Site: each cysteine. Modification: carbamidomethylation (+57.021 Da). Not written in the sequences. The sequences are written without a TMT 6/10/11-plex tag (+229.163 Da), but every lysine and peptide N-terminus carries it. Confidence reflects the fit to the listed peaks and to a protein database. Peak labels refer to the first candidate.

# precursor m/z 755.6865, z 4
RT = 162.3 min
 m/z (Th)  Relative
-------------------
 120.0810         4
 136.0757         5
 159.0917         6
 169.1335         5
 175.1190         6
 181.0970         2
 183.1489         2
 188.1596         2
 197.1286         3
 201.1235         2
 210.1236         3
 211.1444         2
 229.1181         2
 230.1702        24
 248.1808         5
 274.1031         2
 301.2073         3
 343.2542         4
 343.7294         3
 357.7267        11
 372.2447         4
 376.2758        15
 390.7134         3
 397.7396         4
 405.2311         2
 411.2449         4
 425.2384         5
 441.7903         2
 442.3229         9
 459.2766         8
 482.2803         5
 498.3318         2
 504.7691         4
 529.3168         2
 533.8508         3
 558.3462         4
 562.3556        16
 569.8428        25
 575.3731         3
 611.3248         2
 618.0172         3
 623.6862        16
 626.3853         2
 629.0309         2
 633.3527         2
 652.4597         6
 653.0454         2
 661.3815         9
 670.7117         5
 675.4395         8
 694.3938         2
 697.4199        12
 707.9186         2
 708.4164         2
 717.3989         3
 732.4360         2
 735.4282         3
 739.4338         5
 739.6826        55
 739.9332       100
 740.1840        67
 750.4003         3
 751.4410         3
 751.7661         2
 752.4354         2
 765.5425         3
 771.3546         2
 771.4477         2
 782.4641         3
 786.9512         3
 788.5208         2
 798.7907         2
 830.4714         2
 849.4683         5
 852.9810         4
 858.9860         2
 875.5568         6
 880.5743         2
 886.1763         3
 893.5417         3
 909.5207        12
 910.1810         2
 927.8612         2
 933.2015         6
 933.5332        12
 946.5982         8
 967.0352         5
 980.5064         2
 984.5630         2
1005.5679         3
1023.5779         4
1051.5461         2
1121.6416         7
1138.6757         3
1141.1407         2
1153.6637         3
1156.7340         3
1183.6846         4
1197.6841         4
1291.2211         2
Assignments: 136.0757 (imm(Y)), 159.0917 (imm(W)), 230.1702 (intact tag), 301.2073 (b1), 357.7267 (b5(2+)), 372.2447 (b2), 376.2758 (y1), 397.7396 (b6-17(2+)), 425.2384 (int(PVLD)), 459.2766 (b3), 558.3462 (b4), 562.3556 (y2), 569.8428 (b9(2+)), 626.3853 (b10(2+)), 675.4395 (y3), 697.4199 (b5-17), 707.9186 (b11(2+)), 708.4164 (b11(2+) isotope), 739.6826 (prec-64(4+)), 739.9332 (prec-64(4+) isotope), 740.1840 (prec-64(4+) 2nd isotope), 786.9512 (b13(2+)), 788.5208 (y4), 830.4714 (b14(2+)), 858.9860 (b15(2+)), 875.5568 (y5), 893.5417 (b7-17), 946.5982 (y6), 1138.6757 (b9), 1156.7340 (y8)
Candidates:
1) AASVRPVLDIYSASGM[Oxidation]PLASLLWK: 90%
Mass error: +6.2 ppm
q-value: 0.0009
Protein's organism: Homo sapiens
Measured neutral mass: 3018.717 Da

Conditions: Sampled organism(s): Homo sapiens. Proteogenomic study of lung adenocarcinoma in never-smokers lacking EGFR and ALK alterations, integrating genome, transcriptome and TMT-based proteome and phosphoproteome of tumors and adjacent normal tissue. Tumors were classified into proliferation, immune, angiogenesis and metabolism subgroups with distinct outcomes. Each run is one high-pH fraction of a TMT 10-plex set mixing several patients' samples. Conditions of this sample: material: lung tissue; clinical group: never-smoker lung adenocarcinoma without EGFR or ALK alteration; extract: tryptic peptides, high-pH reversed-phase fraction, global proteome; fraction: 6. The digesting enzyme was trypsin. Instrument used: Q Exactive. Fragmentation used: HCD.